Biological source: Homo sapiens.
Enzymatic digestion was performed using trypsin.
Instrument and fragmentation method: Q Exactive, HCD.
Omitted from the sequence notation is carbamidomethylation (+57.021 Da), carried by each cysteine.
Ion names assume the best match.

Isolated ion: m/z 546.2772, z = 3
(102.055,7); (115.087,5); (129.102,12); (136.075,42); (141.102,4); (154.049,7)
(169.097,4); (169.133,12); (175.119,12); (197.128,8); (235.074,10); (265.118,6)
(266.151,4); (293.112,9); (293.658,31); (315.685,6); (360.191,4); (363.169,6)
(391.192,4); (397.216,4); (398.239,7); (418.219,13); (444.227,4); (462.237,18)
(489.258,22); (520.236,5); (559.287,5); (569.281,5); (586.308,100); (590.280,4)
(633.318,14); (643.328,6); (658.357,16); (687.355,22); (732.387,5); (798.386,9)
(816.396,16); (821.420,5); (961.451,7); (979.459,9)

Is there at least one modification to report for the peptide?
Yes: oxidation on M2.

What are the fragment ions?
y1 +R at 175.12, y3 +GW at 418.22, y4 +A at 489.26, y5 +P at 586.31, y5^2+ at 293.66, y6 +T at 687.36, y7 +E at 816.40, y8 +Y at 979.46, b2 +SM[+15.9949] at 235.07, b3 +K at 363.17, b4 +V at 462.24, b5 +P at 559.29, b6 +V at 658.36, b7 +Y at 821.42, y5-17 at 569.28, y7-18 at 798.39, y8-18 at 961.45, b4-64 at 398.24, b4-18 at 444.23, PA-28 internal at 141.10, PA internal at 169.10, VP-28 internal at 169.13, VP internal at 197.13, YE-28 internal at 265.12, YE internal at 293.11, PVY internal at 360.19, PVYET internal at 590.28, immonium E at 102.06, immonium Y at 136.08

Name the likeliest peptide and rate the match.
{"SM[+15.9949]KVPVYETPAGWR": "very high"}

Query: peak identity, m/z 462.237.
That peak, m/z 462.237, is b4: the first 4 residues (SMKV), charge 1+.

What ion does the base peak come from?
mz=586.308; ion=y5; description=the last 5 residues (PAGWR), charge 1+

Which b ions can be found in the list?
b2, b3, b4, b5, b6 and b7.